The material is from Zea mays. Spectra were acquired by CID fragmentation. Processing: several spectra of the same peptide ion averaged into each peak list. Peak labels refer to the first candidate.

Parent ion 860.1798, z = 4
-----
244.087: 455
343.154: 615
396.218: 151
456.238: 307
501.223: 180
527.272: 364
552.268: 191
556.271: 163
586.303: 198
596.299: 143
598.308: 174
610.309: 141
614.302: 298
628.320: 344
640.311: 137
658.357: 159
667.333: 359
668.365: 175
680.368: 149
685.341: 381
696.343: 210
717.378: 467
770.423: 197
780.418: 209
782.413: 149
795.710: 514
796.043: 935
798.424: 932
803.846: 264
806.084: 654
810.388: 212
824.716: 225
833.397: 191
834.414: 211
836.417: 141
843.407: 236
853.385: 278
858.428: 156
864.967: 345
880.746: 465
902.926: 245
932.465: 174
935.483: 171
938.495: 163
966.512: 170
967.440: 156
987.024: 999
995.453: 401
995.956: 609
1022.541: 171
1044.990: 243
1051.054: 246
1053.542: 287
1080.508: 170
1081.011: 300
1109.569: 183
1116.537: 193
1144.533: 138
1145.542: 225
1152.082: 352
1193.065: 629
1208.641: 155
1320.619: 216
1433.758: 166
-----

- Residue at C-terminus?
  That is lysine (K).

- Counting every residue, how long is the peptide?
  Number of residues: 34.

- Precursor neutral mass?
  3436.690 Da. Working: subtract the proton mass 1.00728 from the m/z, then multiply by 4.

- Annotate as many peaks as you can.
  y5: 556.271
y7: 843.407
y14++: 803.846
y15++: 853.385
y16++: 902.926
y18++: 995.453
y19++: 1044.990
y20++: 1080.508
y22++: 1144.533
y23++: 1193.065
y23+++: 795.710
y24+++: 824.716
y26++: 1320.619
y26+++: 880.746
b2: 244.087
b3: 343.154
b4: 456.238
b5: 527.272
b6: 628.320
b7: 685.341
b8: 798.424
b10: 966.512
b11: 1053.542
b6-H2O: 610.309
b7-H2O: 667.333
b8-H2O: 780.418
a8: 770.423
int. PGAAV: 396.218
y23+++ isotope: 796.043
y18++ isotope: 995.956
y20++ isotope: 1081.011

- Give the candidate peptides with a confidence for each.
  * DQVIATGLPASPGAAVGQVVFTAEDAETWHSQGK [confident]

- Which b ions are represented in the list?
  b2, b3, b4, b5, b6, b7, b8, b10 and b11.